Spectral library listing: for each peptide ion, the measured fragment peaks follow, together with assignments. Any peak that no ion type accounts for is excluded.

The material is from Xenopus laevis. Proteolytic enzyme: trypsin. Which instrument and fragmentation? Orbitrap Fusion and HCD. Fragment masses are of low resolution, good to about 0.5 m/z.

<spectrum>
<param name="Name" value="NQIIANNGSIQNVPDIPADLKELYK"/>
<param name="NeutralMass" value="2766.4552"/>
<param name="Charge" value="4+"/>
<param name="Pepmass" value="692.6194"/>
<masses>128.98 136.07 147.10 225.99 243.04 356.19 397.17 468.11 469.12 538.88 540.18 595.35 654.21 701.48 768.34 807.77 930.63 979.31 1076.46 1189.64 1190.56 1401.68</masses>
<heights>27 20 22 28 95 50 17 14 25 56 28 26 19 100 25 28 30 13 82 9 8 40</heights>
<assignment>"y1-H2O" "immonium Y" "y1" "b2-NH3" "b2" "b3" "y6^2" "y12^3" "b4" "y9^2 or y14^3" "b5" "y10^2" "b6" "y12^2" "b7" "y14^2" "b18^2" "y8 or b19-H2O^2" "y9" "y10" "y10 iso1" "y12"</assignment>
</spectrum>
Confidence: 0.99

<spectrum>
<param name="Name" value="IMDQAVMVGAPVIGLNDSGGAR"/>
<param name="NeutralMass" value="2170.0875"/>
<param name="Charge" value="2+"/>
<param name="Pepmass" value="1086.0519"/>
<masses>175.14 217.11 245.16 430.15 447.14 545.08 546.10 559.10 641.23 658.20 659.26 676.17 757.27 761.21 789.25 846.24 847.32 888.30 959.39 960.36 1155.44 1156.45 1226.56 1227.58 1266.60 1283.53 1284.51 1382.60 1383.56 1513.61 1514.56 1612.73 1613.79 1683.76 1684.85</masses>
<heights>5 8 9 6 18 17 8 15 6 15 8 16 7 4 14 23 12 5 11 7 86 56 13 12 5 100 75 37 31 37 39 11 11 4 4</heights>
<assignment>"y1" "a2" "b2" "y5-NH3" "y5" "y6-NH3" "y6-NH3 iso1" "b5" "b6-NH3" "b6" "b6 iso1" "y7" "y16^2" "a7" "b7 or y8" "y9" "y9 iso1" "b8" "y10" "y10 iso1" "y12" "y12 iso1" "y13" "y13 iso1" "y14-NH3" "y14" "y14 iso1" "y15" "y15 iso1" "y16" "y16 iso1" "y17" "y17 iso1" "y18" "y18 iso1"</assignment>
</spectrum>
Confidence: 0.99

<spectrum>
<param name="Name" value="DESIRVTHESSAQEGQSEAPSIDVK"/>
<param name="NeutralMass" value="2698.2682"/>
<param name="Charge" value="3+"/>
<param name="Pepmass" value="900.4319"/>
<masses>129.09 147.10 246.07 361.16 534.28 577.67 621.22 647.91 656.79 658.32 720.88 729.35 785.46 801.37 813.96 877.76 894.63 912.59 945.37 950.07 985.89 1021.42 1067.38 1104.65 1130.47 1131.42 1227.81 1241.41 1259.58 1312.45</masses>
<heights>18 31 38 25 19 46 23 33 32 78 82 29 76 35 44 63 100 29 44 24 50 51 22 15 63 20 15 21 10 16</heights>
<assignment>"y1-H2O" "y1" "y2" "y3" "b9^2" "b10^2" "b11^2 or y12-H2O^2" "b12-H2O^2" "b12^2" "y6" "b13^2" "y7" "b14^2" "b7" "b15^2" "b16^2" "precursor-H2O^3" "b17-H2O^2" "y9" "y18^2" "b18^2" "b19^2" "b9" "b21-H2O^2" "y11" "y11 iso1" "b23^2 or y23^2" "b11" "y12" "b12"</assignment>
</spectrum>
Confidence: 0.99